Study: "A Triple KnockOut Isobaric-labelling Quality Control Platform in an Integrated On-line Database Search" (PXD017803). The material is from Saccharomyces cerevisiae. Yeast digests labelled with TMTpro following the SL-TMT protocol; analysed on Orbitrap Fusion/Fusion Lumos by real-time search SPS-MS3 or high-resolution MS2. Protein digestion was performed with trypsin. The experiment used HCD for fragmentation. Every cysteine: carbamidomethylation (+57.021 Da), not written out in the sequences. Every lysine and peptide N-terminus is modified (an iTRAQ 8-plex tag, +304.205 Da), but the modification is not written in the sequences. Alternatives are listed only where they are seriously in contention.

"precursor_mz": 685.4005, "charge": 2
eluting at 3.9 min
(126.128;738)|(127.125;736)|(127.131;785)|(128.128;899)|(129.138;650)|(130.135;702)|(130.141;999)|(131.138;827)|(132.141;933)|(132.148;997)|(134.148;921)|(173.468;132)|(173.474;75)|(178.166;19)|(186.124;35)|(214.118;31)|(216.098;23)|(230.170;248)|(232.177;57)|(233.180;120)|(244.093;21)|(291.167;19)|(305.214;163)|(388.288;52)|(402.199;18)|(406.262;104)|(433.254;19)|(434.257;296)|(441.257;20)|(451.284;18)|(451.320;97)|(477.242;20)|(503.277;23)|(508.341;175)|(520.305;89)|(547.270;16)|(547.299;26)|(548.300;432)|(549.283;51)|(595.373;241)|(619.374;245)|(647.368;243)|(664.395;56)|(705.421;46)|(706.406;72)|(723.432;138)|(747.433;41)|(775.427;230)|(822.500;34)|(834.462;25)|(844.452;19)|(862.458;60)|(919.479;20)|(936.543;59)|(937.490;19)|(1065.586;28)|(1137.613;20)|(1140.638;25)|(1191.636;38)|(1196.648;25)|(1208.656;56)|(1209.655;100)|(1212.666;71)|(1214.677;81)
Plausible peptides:
* ENVQSGK (prob. 99%)
Modifications: only the fixed ones | Chemical formula: C44[13C]14H100N16[15N]2O19 | Theoretical neutral mass: 1368.7823 Da | Error: +3.1 ppm | Bonds covered: 6 of 6 | Precursor neutral mass: 1368.786 Da | Residues the ladder does not order: none
Matched peaks:
(126.128;738) <none>|(127.125;736) <none>|(127.131;785) <none>|(128.128;899) <none>|(129.138;650) <none>|(130.135;702) <none>|(130.141;999) <none>|(131.138;827) <none>|(132.141;933) <none>|(132.148;997) <none>|(134.148;921) <none>|(173.468;132) <none>|(173.474;75) <none>|(178.166;19) <none>|(186.124;35) <none>|(214.118;31) <none>|(216.098;23) <none>|(230.170;248) <none>|(232.177;57) <none>|(233.180;120) <none>|(244.093;21) <none>|(291.167;19) <none>|(305.214;163) <whole tag>|(388.288;52) <none>|(402.199;18) <none>|(406.262;104) <a1>|(433.254;19) <none>|(434.257;296) <b1>|(441.257;20) <none>|(451.284;18) <none>|(451.320;97) <y1>|(477.242;20) <none>|(503.277;23) <none>|(508.341;175) <y2>|(520.305;89) <a2>|(547.270;16) <none>|(547.299;26) <none>|(548.300;432) <b2>|(549.283;51) <none>|(595.373;241) <y3>|(619.374;245) <a3>|(647.368;243) <b3>|(664.395;56) <none>|(705.421;46) <y4-H2O>|(706.406;72) <y4-NH3>|(723.432;138) <y4>|(747.433;41) <a4>|(775.427;230) <b4>|(822.500;34) <y5>|(834.462;25) <a5>|(844.452;19) <b5-H2O>|(862.458;60) <b5>|(919.479;20) <b6>|(936.543;59) <y6>|(937.490;19) <none>|(1065.586;28) <none>|(1137.613;20) <none>|(1140.638;25) <none>|(1191.636;38) <none>|(1196.648;25) <none>|(1208.656;56) <none>|(1209.655;100) <none>|(1212.666;71) <none>|(1214.677;81) <none>